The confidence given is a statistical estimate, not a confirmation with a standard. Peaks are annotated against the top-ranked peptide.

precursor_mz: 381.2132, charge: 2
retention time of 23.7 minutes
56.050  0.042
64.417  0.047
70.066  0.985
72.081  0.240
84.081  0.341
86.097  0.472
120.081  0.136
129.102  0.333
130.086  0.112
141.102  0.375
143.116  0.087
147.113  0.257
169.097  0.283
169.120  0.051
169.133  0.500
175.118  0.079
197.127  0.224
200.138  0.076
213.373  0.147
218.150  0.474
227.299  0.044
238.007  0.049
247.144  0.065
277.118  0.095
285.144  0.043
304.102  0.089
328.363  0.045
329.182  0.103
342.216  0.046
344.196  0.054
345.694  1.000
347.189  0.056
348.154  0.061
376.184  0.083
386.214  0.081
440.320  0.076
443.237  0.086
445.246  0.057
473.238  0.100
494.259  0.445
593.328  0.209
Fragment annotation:
y1 +K 147.113
y2 +A 218.150
y3 +E 347.189
y4 +F 494.259
y5 +V 593.328
y6 2+ +P 345.694
b2 +AP 169.097
y1-H2O 129.102
y1-NH3 130.086
y2-H2O 200.138
y3-H2O 329.182
a2 141.102
int. PV-CO 169.133
int. PV 197.127
int. VF 247.144
int. FE 277.118
int. PVF 344.196
int. FEA 348.154
int. VFE 376.184
int. PVFE 473.238
imm(P) 70.066
imm(V) 72.081
imm(K-NH3) 84.081
imm(F) 120.081
Possible peptides:
* APVFEAK	99%
Molecular formula: C36H56N8O10
Calculated mass: 760.4119 Da
Intensity explained: 81%
Backbone bonds with an ion: 6 of 6
Precursor neutral mass: 760.412 Da
Residues whose order the peaks leave open: none

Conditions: The sample was prepared from Maribacter sp. MAR_2009_72. Cells pelleted, bead-beating lysis, short SDS-PAGE run, in-gel trypsin digestion, C18 desalting; EASY-nLC 1200 with self-packed C18 column, 85 min gradient, Q Exactive HF data-dependent top 15 acquisition, label-free quantification. Experimental condition: strain: MAR_2009_72 (DSM 29384); material: cells; medium: HaHa_100V with 0.3 g/L casamino acids; treatment: galactose; dose: 2 g/L; time: harvest at OD600 0.25. Peptides were generated by digestion with trypsin. Which instrument and fragmentation? Q Exactive HF and HCD.